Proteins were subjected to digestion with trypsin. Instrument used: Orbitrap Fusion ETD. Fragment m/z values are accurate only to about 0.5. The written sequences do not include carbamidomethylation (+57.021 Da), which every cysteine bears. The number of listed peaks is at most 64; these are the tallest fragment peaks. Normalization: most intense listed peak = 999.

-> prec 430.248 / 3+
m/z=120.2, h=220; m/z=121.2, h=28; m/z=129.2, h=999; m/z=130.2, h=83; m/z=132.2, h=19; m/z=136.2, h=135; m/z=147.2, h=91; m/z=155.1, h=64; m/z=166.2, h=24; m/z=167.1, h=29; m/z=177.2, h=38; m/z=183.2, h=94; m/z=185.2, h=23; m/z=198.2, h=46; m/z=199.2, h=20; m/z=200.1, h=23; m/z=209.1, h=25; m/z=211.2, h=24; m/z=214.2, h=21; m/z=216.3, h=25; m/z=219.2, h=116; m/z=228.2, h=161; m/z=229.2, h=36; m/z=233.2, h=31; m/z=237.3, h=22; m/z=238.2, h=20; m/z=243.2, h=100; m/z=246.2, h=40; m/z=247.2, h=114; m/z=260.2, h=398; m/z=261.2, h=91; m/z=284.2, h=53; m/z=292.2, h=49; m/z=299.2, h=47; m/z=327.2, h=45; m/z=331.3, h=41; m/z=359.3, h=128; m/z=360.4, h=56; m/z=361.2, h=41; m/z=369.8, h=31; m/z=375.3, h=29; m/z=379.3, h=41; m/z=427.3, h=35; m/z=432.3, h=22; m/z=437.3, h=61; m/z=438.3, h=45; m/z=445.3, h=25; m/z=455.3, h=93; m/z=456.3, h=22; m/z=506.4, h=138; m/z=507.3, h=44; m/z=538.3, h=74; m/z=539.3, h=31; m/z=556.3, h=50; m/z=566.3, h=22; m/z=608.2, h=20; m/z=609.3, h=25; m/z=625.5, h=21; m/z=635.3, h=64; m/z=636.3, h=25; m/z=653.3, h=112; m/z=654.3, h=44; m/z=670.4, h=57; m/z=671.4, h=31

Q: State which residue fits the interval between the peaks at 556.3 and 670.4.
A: The spacing of 114.1 matches asparagine (N), whose residue mass is 114.0.

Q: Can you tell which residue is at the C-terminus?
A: L/I, that is, leucine or isoleucine.

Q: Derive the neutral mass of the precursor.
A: 1287.722 Da, obtained as 3 × (m/z − 1.00728).

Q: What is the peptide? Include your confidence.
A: KYYTNIFVKL
Reliability: 99%
Runners-up: none

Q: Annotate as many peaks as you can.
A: 120.2: imm. F, 132.2: y1, 136.2: imm. Y, 228.2: b3^2+, 243.2: y2-NH3, 260.2: y2, 292.2: b2, 359.3: y3, 427.3: a3, 455.3: b3, 456.3: b3 isotope, 506.4: y4, 507.3: y4 isotope, 538.3: b4-H2O, 556.3: b4, 653.3: b5-NH3, 654.3: b5-NH3 isotope, 670.4: b5, 671.4: b5 isotope

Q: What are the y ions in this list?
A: y1, y2, y3 and y4.

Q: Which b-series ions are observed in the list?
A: b2, b3, b4 and b5.

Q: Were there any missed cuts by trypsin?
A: The enzyme failed to cut after K1 and K9, giving a count of 2.

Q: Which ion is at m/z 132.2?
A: Peak at m/z 132.2, assigned y1: the last residue (L), charge 1+.